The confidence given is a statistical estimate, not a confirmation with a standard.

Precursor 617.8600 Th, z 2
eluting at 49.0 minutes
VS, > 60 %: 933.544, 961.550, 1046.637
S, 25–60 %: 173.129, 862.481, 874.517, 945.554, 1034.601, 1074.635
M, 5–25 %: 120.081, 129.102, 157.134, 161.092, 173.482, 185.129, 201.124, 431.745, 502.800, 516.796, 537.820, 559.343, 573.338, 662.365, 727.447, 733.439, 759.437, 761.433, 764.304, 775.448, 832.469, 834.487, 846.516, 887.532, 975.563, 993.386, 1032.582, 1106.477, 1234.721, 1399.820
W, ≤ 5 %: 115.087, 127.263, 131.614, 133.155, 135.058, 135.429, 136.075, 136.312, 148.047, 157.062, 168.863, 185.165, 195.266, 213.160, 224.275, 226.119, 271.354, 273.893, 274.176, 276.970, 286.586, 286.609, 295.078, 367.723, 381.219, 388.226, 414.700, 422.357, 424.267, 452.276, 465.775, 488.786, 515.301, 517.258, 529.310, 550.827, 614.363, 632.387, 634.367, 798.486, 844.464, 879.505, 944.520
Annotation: {"161.092": "y2", "274.176": "y3", "759.437": "y7", "887.532": "y8", "1034.601": "y9", "201.124": "b2", "632.387": "b5", "733.439": "b6", "862.481": "b7", "431.745": "b7 2+", "961.550": "b8", "1074.635": "b9", "537.820": "b9 2+", "573.338": "b10 2+", "844.464": "b7-H2O", "944.520": "b8-NH3", "529.310": "b9-NH3 2+", "173.129": "a2", "834.487": "a7", "1046.637": "a9", "1234.721": "prec", "157.134": "int(LA-CO)", "185.129": "int(LA)", "185.165": "int(VL-CO)", "213.160": "int(VL)", "120.081": "immonium F"}
Sequence: SLFKRTEVLAA (confidence 99%)
PTMs: none; Molecular formula: C56H95N15O16; Precursor error: -2.2 ppm; Bonds covered: 9 of 10; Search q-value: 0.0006; Source protein: Syndecan-2 (SDC2, P34741); Location: 138-148

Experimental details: This one is from Homo sapiens. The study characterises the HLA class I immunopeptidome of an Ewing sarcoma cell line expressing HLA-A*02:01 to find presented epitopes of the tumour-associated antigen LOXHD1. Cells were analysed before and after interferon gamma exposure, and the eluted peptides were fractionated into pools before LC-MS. The sample: run type: fraction series; strain: SK-N-MC expressing HLA-A*02:01; material: cells; health: Ewing sarcoma; treatment: untreated; extract: HLA class I peptides (bb7.2 immunoprecipitation); fraction: 10. Protease: none. Measurements were performed with Orbitrap Fusion as the instrument.